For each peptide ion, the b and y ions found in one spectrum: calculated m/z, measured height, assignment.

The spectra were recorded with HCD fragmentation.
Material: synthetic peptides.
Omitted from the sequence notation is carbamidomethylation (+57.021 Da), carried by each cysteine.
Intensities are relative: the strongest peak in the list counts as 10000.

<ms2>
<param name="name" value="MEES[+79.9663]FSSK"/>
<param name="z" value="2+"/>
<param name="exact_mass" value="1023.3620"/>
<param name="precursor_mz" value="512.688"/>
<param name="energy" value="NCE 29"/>
<mz>893.33 764.29 635.24 390.13 261.09 147.11</mz>
<abundance>2200 2900 3601 1400 10000 5000</abundance>
<label>"y7" "y6" "y5" "b3" "b2" "y1"</label>
</ms2>

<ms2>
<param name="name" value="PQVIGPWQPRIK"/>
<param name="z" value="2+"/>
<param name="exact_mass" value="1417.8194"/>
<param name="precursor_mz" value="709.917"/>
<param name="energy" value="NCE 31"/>
<mz>1193.72 1094.65 981.56 924.54 513.35 438.27 325.19 226.12 147.11</mz>
<abundance>5000 6665 9165 4167 2500 1666 9165 10000 1666</abundance>
<label>"y10" "y9" "y8" "y7" "y4" "b4" "b3" "b2" "y1"</label>
</ms2>

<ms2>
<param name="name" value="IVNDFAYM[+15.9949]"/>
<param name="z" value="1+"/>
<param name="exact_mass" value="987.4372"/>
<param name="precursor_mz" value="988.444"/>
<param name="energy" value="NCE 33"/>
<mz>823.40 776.29 660.34 589.30 442.23 400.15 329.12 327.20 213.16 166.05</mz>
<abundance>100 200 900 900 5801 1899 10000 1700 4500 6802</abundance>
<label>"b7" "y6" "b6" "b5" "b4" "y3" "y2" "b3" "b2" "y1"</label>
</ms2>

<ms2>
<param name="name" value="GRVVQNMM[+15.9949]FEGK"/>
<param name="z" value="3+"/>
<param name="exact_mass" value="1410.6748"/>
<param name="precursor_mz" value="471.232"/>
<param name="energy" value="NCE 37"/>
<mz>872.36 785.41 758.32 654.37 627.28 540.33 480.25 412.27 379.66 333.18 327.69 313.20 270.67 214.13 204.13 147.11</mz>
<abundance>400 1300 700 10000 3501 7100 6802 8701 200 3301 300 4800 500 4500 9600 4800</abundance>
<label>"y7" "b7" "y6" "b6" "y5" "b5" "y4" "b4" "y6^2" "y3" "b6^2" "b3" "b5^2" "b2" "y2" "y1"</label>
</ms2>

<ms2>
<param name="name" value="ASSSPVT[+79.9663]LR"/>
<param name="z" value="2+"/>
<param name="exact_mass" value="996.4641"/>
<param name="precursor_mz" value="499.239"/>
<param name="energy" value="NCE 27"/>
<mz>926.43 839.40 752.37 665.34 568.29 469.22 463.72 420.20 376.69 333.17 288.20 246.11 175.12 159.08</mz>
<abundance>400 3799 2400 10000 500 600 400 700 2400 10000 1801 200 1100 3501</abundance>
<label>"y8" "y7" "y6" "y5" "y4" "y3" "y8^2" "y7^2" "y6^2" "y5^2" "y2" "b3" "y1" "b2"</label>
</ms2>

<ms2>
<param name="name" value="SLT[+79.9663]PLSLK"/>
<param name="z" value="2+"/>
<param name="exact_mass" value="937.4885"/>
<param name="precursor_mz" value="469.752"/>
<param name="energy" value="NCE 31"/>
<mz>738.38 557.37 460.31 426.24 382.14 347.23 279.19 260.20 201.12 147.11</mz>
<abundance>1000 10000 1500 400 1200 3501 1801 800 3899 2600</abundance>
<label>"y6" "y5" "y4" "y7^2" "b3" "y3" "y5^2" "y2" "b2" "y1"</label>
</ms2>

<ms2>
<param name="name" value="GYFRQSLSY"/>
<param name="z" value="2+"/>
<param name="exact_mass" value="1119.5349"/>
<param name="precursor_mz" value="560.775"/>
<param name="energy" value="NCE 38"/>
<mz>939.47 900.46 852.44 753.39 739.35 652.32 524.26 368.16 269.11 221.09 182.08</mz>
<abundance>1500 2100 2500 900 4600 900 2000 200 5098 500 10000</abundance>
<label>"b8" "y7" "b7" "y6" "b6" "b5" "b4" "b3" "y2" "b2" "y1"</label>
</ms2>

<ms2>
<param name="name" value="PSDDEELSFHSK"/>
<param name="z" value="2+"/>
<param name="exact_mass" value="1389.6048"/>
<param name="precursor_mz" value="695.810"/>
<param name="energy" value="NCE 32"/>
<mz>1293.56 1206.53 1157.47 1091.50 976.47 847.43 718.39 673.23 605.30 579.24 544.19 518.27 415.15 371.20 300.12 234.14 185.09 147.11</mz>
<abundance>10000 5200 900 1700 2800 3601 8101 1500 5698 1200 2400 2700 5200 4600 3999 3899 4500 3701</abundance>
<label>"y11" "y10" "b10" "y9" "y8" "y7" "y6" "b6" "y5" "b10^2" "b5" "y4" "b4" "y3" "b3" "y2" "b2" "y1"</label>
</ms2>

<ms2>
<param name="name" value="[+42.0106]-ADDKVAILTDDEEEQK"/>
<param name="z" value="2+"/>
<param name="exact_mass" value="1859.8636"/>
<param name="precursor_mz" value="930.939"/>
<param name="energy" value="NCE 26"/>
<mz>1389.67 1290.61 1219.57 1106.48 1084.55 993.40 892.35 874.42 868.48 816.90 777.33 759.39 755.39 662.30 642.31 571.27 533.26 472.20 404.21 344.11 275.17 147.11</mz>
<abundance>3000 10000 3201 9800 600 6001 1400 900 1600 1700 1000 1700 4299 1400 4600 7700 1100 1600 600 900 1500 1300</abundance>
<label>"y12" "y11" "y10" "y9" "b10" "y8" "y7" "y15^2" "b8" "y14^2" "y6" "y13^2" "b7" "y5" "b6" "b5" "y4" "b4" "y3" "b3" "y2" "y1"</label>
</ms2>